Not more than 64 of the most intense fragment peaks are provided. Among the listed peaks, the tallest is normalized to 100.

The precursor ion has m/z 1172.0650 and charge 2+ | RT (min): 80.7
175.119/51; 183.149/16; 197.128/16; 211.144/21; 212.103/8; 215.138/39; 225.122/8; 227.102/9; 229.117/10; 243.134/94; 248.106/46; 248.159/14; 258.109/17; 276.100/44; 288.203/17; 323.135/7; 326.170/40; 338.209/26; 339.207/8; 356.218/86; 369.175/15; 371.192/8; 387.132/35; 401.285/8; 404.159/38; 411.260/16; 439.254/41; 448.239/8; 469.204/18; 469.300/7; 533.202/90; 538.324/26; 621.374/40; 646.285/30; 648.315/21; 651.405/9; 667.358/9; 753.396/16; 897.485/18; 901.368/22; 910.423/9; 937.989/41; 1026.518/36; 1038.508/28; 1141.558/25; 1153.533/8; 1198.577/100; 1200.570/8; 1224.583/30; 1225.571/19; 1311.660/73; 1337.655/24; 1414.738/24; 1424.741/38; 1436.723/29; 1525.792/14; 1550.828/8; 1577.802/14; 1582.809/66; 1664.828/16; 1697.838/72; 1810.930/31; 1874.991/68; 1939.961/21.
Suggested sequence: [Carbamidomethyl]-M[Oxidation]AQEIDGTILGDEFEGYILR [70%]; or something else [30%]
Observed mass: 2342.115 Da
Fragment assignments:
175.119/51 y1; 183.149/16 ?; 197.128/16 int TI-H2O; 211.144/21 ?; 212.103/8 b2-CH4SO; 215.138/39 int TI; 225.122/8 int EI-H2O; 227.102/9 ?; 229.117/10 int ID; 243.134/94 int EI; 248.106/46 a2; 248.159/14 ?; 258.109/17 int QE; 276.100/44 b2; 288.203/17 y2; 323.135/7 ?; 326.170/40 ?; 338.209/26 ?; 339.207/8 ?; 356.218/86 ?; 369.175/15 ?; 371.192/8 int QEI; 387.132/35 b3-NH3; 401.285/8 y3; 404.159/38 b3; 411.260/16 ?; 439.254/41 ?; 448.239/8 ?; 469.204/18 b4-CH4SO; 469.300/7 ?; 533.202/90 b4; 538.324/26 ?; 621.374/40 y5; 646.285/30 b5; 648.315/21 ?; 651.405/9 ?; 667.358/9 ?; 753.396/16 ?; 897.485/18 y7; 901.368/22 b8-H2O; 910.423/9 ?; 937.989/41 ?; 1026.518/36 y8; 1038.508/28 ?; 1141.558/25 y9; 1153.533/8 ?; 1198.577/100 y10; 1200.570/8 ?; 1224.583/30 ?; 1225.571/19 ?; 1311.660/73 y11; 1337.655/24 ?; 1414.738/24 ?; 1424.741/38 y12; 1436.723/29 ?; 1525.792/14 y13; 1550.828/8 ?; 1577.802/14 ?; 1582.809/66 y14; 1664.828/16 ?; 1697.838/72 y15; 1810.930/31 y16; 1874.991/68 ?; 1939.961/21 y17.

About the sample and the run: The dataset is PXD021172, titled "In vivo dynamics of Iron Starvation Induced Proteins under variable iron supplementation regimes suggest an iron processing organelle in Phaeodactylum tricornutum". Origin (species): Phaeodactylum tricornutum. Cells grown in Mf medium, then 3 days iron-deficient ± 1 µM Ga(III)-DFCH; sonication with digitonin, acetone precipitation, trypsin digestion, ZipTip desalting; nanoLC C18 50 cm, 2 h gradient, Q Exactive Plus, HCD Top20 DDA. Conditions of this sample: material: cells. Enzymatic digestion was performed using trypsin. Spectra from Q Exactive Plus.